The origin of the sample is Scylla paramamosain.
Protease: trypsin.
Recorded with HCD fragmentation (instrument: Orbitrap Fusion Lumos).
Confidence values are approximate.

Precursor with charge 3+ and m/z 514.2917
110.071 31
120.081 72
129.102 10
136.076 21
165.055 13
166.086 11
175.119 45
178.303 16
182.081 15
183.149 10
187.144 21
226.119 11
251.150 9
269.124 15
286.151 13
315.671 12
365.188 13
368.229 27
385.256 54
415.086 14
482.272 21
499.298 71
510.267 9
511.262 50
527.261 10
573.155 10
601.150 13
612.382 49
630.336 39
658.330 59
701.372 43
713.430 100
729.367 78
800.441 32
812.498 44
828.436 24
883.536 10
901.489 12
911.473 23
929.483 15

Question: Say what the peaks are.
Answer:
| m/z | ion |
|---|---|
| 120.081 | imm. F |
| 175.119 | y1 |
| 226.119 | internal PQ |
| 269.124 | b2-NH3 |
| 286.151 | b2 |
| 365.188 | b6^2 |
| 368.229 | y3-NH3 |
| 385.256 | y3 |
| 482.272 | y4-NH3 |
| 499.298 | y4 |
| 511.262 | b4 |
| 612.382 | y5 |
| 630.336 | a5 |
| 658.330 | b5 |
| 701.372 | a6 |
| 713.430 | y6 |
| 729.367 | b6 |
| 800.441 | a7 |
| 812.498 | y7 |
| 828.436 | b7 |
| 883.536 | y8 |
| 901.489 | a8 |
| 911.473 | b8-H2O |
| 929.483 | b8 |

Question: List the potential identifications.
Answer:
  ERPQFAVTLNPIR	0.99

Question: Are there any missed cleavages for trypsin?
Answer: No site was missed.

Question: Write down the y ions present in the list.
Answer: y1, y3, y4, y5, y6, y7 and y8.

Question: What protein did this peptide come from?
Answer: Thrombospondin-like N-terminal domain-containing protein (O3P69_007548, A0AAW0V070), residues 143 to 155.